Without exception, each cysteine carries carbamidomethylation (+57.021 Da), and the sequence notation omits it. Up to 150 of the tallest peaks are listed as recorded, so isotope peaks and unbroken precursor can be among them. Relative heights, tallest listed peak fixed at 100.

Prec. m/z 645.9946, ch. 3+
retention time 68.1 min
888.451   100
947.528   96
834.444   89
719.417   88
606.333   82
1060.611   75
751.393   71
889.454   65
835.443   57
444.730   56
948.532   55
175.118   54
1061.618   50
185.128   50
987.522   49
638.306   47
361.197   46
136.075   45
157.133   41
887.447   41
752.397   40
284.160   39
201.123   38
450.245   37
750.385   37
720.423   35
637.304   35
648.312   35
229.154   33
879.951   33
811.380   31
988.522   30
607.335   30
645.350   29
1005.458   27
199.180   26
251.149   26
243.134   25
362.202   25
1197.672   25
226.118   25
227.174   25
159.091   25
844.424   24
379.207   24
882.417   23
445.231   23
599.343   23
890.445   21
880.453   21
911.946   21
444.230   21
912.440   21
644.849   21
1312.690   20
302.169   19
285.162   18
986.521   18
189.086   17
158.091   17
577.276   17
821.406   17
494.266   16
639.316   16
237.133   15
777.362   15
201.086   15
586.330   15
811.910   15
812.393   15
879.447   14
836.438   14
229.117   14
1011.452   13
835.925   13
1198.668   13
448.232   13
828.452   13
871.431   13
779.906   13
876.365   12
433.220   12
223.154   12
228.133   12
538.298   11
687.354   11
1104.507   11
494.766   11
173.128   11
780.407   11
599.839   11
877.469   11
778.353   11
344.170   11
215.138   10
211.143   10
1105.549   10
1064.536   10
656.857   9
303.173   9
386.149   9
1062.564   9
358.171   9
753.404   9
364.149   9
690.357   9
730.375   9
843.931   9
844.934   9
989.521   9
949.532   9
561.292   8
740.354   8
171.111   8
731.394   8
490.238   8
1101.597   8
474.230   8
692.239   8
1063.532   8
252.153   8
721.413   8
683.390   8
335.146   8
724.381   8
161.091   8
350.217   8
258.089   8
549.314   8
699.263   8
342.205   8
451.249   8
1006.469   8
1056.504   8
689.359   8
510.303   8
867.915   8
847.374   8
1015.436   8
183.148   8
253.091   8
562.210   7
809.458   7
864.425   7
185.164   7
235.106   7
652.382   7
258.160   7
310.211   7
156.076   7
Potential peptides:
  IAEYM(+15.99)N(+0.98)HLIDIGVAGFR (prob. 0.99)
Modified residues: oxidation on M5 and deamidation on N6 | Molecular formula: C87H134N22O26S | Monoisotopic mass: 1934.9560 Da | Mass error: +3.1 ppm | Intensity explained: 37% | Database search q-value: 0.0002 | Observed mass: 1934.962 Da | Stretches of unproven order: E3-Y4, G15-F16
Labelled peaks:
y9	947.528
y8	834.444
y7	719.417
y6	606.333
y10	1060.611
y8+i	835.443
y9+i	948.532
y1	175.118
y10+i	1061.618
b2	185.128
y3-H2O	361.197
imm(Y)	136.075
a2	157.133
y4	450.245
y7+i	720.423
y6+i	607.335
y11	1197.672
y3	379.207
y11^2	599.343
y16^2	911.946
y16^2+i	912.440
y12	1312.690
y1-NH3	158.091
y11+i	1198.668
y4-NH3	433.220
int(GVA)	228.133
y11^2+i	599.839
y12^2	656.857
int(AEY)	364.149
y13^2	730.375
y9+2i	949.532
y5	549.314
y4+i	451.249
y15-NH3^2	867.915

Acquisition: Origin (species): Homo sapiens. Experimental condition: material: saliva. The protease here was trypsin. Spectra from Q Exactive, fragmentation method HCD.